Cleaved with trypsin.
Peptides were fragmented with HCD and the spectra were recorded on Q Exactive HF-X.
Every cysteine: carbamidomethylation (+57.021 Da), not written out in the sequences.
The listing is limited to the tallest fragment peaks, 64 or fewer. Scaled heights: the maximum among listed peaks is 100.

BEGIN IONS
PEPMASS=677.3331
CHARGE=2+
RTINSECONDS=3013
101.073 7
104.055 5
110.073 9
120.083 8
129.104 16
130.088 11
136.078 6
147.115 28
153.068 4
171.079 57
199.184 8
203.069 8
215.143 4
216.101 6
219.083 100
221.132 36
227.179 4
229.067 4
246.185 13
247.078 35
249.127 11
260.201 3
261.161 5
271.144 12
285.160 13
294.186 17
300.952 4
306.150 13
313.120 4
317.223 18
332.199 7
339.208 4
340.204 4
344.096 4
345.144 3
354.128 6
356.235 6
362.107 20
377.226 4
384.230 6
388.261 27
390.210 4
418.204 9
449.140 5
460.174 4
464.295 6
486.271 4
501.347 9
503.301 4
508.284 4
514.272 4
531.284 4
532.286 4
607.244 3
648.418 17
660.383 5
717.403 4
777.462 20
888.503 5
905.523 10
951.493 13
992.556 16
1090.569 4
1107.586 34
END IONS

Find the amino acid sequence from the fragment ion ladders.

The precursor at m/z 677.3331 with charge 2+ has a neutral mass of 1352.652 Da.

We read the y series from the C-terminus, starting from water plus a proton (19.018):
y1 147.115: +128.097 = K
y2 246.185: +99.070 = V
y3 317.223: +71.038 = A
y4 388.261: +71.038 = A
y5 501.347: +113.086 = L/I
y6 648.418: +147.071 = F
y7 777.462: +129.044 = E
y8 905.523: +128.061 = Q
y9 992.556: +87.033 = S
y10 1107.586: +115.030 = D
Gap between the last y ion and the whole peptide (MH+): 246.07 = a gap consistent with D + M

b ladder, starting at 1.007 for a proton, read from the N-terminus:
b2 247.078: +246.071 = a gap consistent with D + M
b3 362.107: +115.029 = D
b4 449.140: +87.033 = S

Together the steps give {246.071}DSQEFLAAVK, with each open stretch written as its mass. Read L as L or I.

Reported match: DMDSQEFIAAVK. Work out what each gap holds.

246.071 Da is DM, whose residues add up to 246.067.
Total: 1352.628 Da calculated, 1352.652 Da from the precursor.

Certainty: 99%
Annotated peaks:
101.07: immonium Q
104.06: immonium M
120.08: immonium F
129.10: y1-H2O+
130.09: y1-NH3+
147.12: y1+
203.07: internal DS
216.10: internal SQ
219.08: a2+
229.07: b2-H2O+
246.19: y2+
247.08: b2+
261.16: internal FI
317.22: y3+
332.20: internal FIA
344.10: b3-H2O+
345.14: internal SQE
362.11: b3+
388.26: y4+
390.21: internal EFI
449.14: b4+
460.17: internal DSQE
501.35: y5+
648.42: y6+
777.46: y7+
888.50: y8-NH3+
905.52: y8+
992.56: y9+
1107.59: y10+